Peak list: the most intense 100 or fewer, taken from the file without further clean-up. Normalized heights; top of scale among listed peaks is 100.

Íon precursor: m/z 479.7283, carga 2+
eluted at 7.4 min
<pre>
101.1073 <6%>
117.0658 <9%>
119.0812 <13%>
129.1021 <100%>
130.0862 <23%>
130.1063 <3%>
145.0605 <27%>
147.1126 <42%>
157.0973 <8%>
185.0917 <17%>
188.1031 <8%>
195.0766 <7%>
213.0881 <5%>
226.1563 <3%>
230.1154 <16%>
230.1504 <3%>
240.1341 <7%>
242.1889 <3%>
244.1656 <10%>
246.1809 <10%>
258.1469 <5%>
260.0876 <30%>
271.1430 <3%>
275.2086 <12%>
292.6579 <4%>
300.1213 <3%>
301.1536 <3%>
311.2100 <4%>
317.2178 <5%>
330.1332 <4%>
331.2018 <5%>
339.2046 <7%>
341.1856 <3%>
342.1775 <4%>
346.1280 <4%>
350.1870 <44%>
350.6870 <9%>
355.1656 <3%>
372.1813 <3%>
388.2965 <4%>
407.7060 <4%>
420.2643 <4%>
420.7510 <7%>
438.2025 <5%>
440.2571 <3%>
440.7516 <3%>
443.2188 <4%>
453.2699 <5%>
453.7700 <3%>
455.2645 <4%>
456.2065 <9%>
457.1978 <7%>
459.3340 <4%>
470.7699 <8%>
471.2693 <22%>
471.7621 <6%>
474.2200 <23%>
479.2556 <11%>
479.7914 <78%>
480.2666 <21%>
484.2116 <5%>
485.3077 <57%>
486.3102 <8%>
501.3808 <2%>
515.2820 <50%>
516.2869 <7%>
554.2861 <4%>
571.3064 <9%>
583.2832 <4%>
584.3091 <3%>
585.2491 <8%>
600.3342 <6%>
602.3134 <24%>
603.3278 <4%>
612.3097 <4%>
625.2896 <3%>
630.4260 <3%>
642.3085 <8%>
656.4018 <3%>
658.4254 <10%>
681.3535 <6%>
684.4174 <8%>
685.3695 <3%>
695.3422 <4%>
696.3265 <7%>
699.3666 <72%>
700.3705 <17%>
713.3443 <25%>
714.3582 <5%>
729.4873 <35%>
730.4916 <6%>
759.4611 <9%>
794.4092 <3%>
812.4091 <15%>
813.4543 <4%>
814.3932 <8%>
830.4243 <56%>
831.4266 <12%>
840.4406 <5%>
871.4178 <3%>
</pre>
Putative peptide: SGDPSPSSPK, secure, 99%
Mods: none | Calculated mass: 957.4403 Da | Organism: Akkermansia muciniphila | Precursor neutral mass: 957.442 Da | Order not shown by the fragments: P6-S8
Ion assignments: 101.1073 -> immonium K, 117.0658 -> a2, 129.1021 -> y1-H2O, 130.0862 -> y1-NH3, 130.1063 -> y1-H2O isotope, 145.0605 -> b2, 147.1126 -> y1, 226.1563 -> y2-H2O, 244.1656 -> y2, 258.1469 -> y5++, 260.0876 -> b3, 292.6579 -> y6-H2O++, 300.1213 -> DPS internal, 341.1856 -> y7-H2O++, 350.1870 -> y7++, 350.6870 -> y7++ isotope, 456.2065 -> PSPSS internal, 515.2820 -> y5, 516.2869 -> y5 isotope, 584.3091 -> y6-H2O, 602.3134 -> y6, 681.3535 -> y7-H2O, 699.3666 -> y7, 700.3705 -> y7 isotope, 814.3932 -> y8, 871.4178 -> y9
Probably mixed in: KTEDPAAVK (2+), giving 230.1504 -> b2, 246.1809 -> y2, 317.2178 -> y3, 474.2200 -> b4, 485.3077 -> y5, 600.3342 -> y6, 642.3085 -> b6, 713.3443 -> b7, 812.4091 -> b8, 830.4243 -> y8

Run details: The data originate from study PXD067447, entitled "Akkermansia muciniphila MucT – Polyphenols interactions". Species: Akkermansia muciniphila ATCC BAA-835. Sample details: strain: MucT (ATCC BAA-835); material: cells; medium: basal medium; treatment: vehicle control; time: 21 h. Digestion: trypsin. Instrument: Orbitrap Exploris 480; fragmentation: HCD.